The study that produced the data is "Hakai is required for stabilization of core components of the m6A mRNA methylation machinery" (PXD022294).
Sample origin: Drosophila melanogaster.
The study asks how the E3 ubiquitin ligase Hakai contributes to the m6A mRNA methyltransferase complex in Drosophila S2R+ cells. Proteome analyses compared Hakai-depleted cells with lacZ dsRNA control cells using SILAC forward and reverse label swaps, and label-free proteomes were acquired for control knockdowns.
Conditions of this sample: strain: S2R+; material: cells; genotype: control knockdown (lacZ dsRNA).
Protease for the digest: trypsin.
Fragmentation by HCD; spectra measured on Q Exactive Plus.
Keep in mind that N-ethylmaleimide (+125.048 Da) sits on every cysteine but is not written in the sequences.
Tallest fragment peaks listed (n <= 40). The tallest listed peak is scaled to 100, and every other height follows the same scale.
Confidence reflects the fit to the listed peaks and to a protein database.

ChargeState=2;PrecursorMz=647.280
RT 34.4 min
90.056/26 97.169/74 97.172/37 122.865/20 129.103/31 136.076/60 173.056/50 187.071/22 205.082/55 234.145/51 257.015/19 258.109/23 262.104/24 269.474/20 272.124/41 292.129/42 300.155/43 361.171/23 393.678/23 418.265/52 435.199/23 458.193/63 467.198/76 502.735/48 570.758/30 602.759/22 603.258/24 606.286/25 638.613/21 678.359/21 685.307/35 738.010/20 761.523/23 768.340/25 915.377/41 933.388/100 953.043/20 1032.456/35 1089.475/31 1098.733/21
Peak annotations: 90.06 (y1) | 136.08 (Imm-Y) | 173.06 (int GD) | 187.07 (y2-H2O) | 205.08 (y2) | 262.10 (y3) | 272.12 (int VGD) | 292.13 (b2) | 361.17 (y4) | 393.68 (b7++) | 458.19 (b8-H2O++) | 467.20 (b8++) | 602.76 (b11++) | 603.26 (b11++ isotope) | 685.31 (b6) | 768.34 (b7-H2O) | 915.38 (b8-H2O) | 933.39 (b8) | 1032.46 (b9) | 1089.48 (b10)
Putative peptide: YQQHGATM[Oxidation]VGDA
Reliability: 99%
Modified residues: oxidation on M8
Calculated monoisotopic mass: 1292.5456 Da
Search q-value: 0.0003
Protein: Cyclin-dependent kinase 12 (Cdk12, Q9VP22)
Neutral mass: 1292.545 Da